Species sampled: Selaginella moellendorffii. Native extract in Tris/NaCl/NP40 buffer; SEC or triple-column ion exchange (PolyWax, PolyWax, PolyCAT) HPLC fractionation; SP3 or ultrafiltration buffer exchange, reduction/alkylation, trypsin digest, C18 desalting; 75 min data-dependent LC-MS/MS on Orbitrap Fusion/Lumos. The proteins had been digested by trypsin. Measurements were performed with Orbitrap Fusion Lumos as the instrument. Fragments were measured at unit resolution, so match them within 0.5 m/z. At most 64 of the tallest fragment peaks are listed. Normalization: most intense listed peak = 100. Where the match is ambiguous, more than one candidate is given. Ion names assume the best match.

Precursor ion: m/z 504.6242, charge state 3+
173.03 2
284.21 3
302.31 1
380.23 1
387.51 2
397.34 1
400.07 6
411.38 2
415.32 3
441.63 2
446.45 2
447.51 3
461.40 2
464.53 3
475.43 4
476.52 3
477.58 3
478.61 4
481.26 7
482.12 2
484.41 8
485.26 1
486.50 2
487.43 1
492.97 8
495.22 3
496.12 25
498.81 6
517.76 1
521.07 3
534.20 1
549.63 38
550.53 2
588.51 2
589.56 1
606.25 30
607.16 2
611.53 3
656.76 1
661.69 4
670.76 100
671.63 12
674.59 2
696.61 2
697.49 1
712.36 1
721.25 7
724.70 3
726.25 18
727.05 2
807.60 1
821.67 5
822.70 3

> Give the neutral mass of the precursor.
The expression (m/z − 1.00728) × 3 evaluates to 1510.851 Da.

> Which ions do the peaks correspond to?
[(464.53, "y7^2"), (521.07, "y8^2 +L"), (549.63, "y9^2 +G"), (606.25, "y10^2 +L"), (670.76, "y11^2 +E"), (173.03, "b2 +AT"), (415.32, "b4 +EL")]

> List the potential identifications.
1. ATELGLEVRPWIK: confident

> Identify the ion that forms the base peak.
The m/z 670.76 peak is y11^2, meaning the last 11 residues (ELGLEVRPWIK), charge 2+.